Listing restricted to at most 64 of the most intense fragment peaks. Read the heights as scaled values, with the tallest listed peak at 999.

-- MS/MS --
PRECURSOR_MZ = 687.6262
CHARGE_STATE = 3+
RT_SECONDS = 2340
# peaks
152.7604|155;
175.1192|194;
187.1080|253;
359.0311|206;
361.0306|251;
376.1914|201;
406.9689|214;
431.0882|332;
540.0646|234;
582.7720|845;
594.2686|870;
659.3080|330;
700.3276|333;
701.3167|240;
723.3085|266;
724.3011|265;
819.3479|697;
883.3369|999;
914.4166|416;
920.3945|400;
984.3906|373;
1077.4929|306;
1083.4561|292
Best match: DVKEADQGAYTC[Carbamidomethyl]EAM[Oxidation]NSR
Assignment confidence: 90%
Modified residues: carbamidomethylation on C12 and oxidation on M15
Precursor error: -0.4 ppm
Share of listed intensity explained: 56%
From protein: Basement membrane-specific heparan sulfate proteoglycan core protein (Hspg2, Q05793)
Taxon: Mus musculus
Neutral mass: 2059.857 Da
Residues the ladder does not order: D1-A9, A14-M15, N16-S17
What each peak is: 175.1192 is y1, 376.1914 is y3, 594.2686 is y5, 723.3085 is y6, 883.3369 is y7, 984.3906 is y8, 914.4166 is b9, 1077.4929 is b10, 659.3080 is y6-CH4SO, 920.3945 is y8-CH4SO, 1083.4561 is y9-CH4SO, 187.1080 is a2

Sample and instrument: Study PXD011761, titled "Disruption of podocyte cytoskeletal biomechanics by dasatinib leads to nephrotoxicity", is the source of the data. Sample source (organism): Mus musculus. The sample: strain: conditionally immortalized mouse podocyte line; material: differentiated podocytes (cultured cells); treatment: dasatinib; dose: 2 µM; time: 1 h treatment; extract: phosphotyrosine immunoprecipitation, in-gel trypsin digest. Protein digestion was performed with trypsin. Acquisition instrument: Q Exactive.